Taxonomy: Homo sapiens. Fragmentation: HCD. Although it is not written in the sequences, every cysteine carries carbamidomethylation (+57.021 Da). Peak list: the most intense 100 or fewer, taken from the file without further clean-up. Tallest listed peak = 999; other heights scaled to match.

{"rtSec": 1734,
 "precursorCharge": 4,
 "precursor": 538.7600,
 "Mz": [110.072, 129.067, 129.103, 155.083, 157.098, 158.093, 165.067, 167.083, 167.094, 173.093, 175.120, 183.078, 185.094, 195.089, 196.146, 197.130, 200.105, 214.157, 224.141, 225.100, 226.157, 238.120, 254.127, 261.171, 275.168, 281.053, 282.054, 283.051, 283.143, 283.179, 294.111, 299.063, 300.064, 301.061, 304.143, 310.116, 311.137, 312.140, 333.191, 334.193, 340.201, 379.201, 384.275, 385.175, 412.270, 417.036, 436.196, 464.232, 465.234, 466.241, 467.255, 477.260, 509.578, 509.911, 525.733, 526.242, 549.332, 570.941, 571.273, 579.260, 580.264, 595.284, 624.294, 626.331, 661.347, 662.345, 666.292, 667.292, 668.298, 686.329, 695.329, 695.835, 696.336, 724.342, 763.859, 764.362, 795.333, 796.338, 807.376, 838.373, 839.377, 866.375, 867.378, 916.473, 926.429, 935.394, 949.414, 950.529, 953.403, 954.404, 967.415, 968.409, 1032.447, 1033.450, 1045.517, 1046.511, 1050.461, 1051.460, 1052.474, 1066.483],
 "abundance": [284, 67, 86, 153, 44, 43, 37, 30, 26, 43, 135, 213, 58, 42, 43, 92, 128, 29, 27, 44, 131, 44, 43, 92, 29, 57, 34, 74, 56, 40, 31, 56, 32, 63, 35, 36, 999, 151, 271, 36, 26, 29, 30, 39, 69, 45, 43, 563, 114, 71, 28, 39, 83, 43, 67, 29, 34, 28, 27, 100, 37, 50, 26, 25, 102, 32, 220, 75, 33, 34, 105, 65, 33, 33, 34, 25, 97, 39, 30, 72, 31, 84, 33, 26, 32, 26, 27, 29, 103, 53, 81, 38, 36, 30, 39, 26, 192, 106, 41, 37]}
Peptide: EAQLPSHGGPKPSAESDMGTR
Match confidence: 0.99
Runners-up: nothing close
PTMs: none | Formula: C88H142N28O33S | Error: +4.4 ppm | Intensity explained: 72% | Bond coverage: 13 of 20 | Precursor neutral mass: 2151.011 Da
Explained peaks:
110.072 immonium H
155.083 GP internal
157.098 PS-CO internal
158.093 y_1-NH3
167.083 PS-H2O internal
167.094 HG-CO internal
173.093 a_2
175.120 y_1
183.078 b_2-H2O
185.094 PS internal
195.089 HG internal
200.105 AQ internal
225.100 SH internal
226.157 PK internal
283.179 GPK internal
311.137 b_3-H2O
312.140 b_3-H2O iso1
333.191 y_3
334.193 y_3 iso1
340.201 GGPK internal
385.175 PSAE internal
436.196 PSHGG internal
464.232 y_4
465.234 y_4 iso1
466.241 y_4 iso2
509.578 y_15 3+
509.911 y_15 3+ iso1
525.733 y_10 2+
570.941 y_17 3+
571.273 y_17 3+ iso1
579.260 y_5
580.264 y_5 iso1
666.292 y_6
667.292 y_6 iso1
668.298 y_6 iso2
686.329 y_14-H2O 2+
695.329 y_14 2+
695.835 y_14 2+ iso1
696.336 y_14 2+ iso2
763.859 y_15 2+
764.362 y_15 2+ iso1
795.333 y_7
796.338 y_7 iso1
807.376 y_16 2+
866.375 y_8
867.378 y_8 iso1
935.394 y_9-H2O
953.403 y_9
954.404 y_9 iso1
1032.447 y_10-H2O
1033.450 y_10-H2O iso1
1050.461 y_10
1051.460 y_10 iso1